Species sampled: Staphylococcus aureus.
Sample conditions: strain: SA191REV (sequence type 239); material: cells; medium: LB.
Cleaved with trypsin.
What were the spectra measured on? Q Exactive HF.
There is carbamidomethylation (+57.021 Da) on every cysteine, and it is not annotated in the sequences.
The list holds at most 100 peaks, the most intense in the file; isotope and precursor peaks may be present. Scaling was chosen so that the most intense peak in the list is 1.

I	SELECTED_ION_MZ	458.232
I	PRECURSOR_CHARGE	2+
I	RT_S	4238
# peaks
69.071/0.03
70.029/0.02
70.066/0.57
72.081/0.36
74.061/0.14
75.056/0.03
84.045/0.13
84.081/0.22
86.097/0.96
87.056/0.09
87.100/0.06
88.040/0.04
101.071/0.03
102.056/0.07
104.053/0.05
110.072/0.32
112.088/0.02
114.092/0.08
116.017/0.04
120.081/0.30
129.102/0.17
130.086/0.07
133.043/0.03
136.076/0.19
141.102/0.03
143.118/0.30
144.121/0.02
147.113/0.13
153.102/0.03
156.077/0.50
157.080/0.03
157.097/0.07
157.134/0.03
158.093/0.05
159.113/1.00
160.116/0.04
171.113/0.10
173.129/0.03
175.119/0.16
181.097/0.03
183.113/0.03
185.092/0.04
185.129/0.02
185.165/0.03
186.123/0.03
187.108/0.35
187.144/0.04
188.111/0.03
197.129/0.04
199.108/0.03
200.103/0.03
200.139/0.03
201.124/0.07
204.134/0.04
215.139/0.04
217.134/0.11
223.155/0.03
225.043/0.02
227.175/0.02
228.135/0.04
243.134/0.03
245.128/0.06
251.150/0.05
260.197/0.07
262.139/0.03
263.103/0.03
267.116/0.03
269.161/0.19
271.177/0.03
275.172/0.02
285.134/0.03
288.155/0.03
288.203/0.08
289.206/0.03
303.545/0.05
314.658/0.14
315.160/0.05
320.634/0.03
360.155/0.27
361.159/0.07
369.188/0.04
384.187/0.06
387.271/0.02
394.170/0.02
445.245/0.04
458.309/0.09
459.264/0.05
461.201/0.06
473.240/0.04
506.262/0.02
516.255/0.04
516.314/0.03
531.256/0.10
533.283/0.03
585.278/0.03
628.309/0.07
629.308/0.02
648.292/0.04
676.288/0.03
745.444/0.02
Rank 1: SVTPFDLH, very strong
Modified residues: none | Formula: C42H62N10O13 | Theoretical neutral mass: 914.4498 Da | Share of listed intensity explained: 65% | Cleavages seen: 6 of 7 | Source protein: Proline--tRNA ligase (proS, Q99UK9) | Residues: 466-473 | Protein's organism: Staphylococcus aureus | Measured neutral mass: 914.449 Da | Stretches of unproven order: S1-V2
Fragment assignments:
Imm-P 70.066
Imm-V 72.081
Imm-T 74.061
Imm-L/I 86.097
Imm-L/I 13C 87.100
Imm-D 88.040
Imm-H 110.072
Imm-F 120.081
y1+ 156.077
y1+ 13C 157.080
a2+ 159.113
a2+ 13C 160.116
TP-CO internal 171.113
VT-CO internal 173.129
TP-H2O internal 181.097
VT-H2O internal 183.113
b2+ 187.108
b2+ 13C 188.111
TP internal 199.108
VT internal 201.124
PF-CO internal 217.134
PF internal 245.128
y2-H2O+ 251.150
FD internal 263.103
y2+ 269.161
b3+ 288.155
y5++ 314.658
y5++ 13C 315.160
PFD internal 360.155
PFD internal 13C 361.159
y3+ 384.187
VTPF internal 445.245
TPFD internal 461.201
PFDL internal 473.240
y4+ 531.256
y5+ 628.309
y5+ 13C 629.308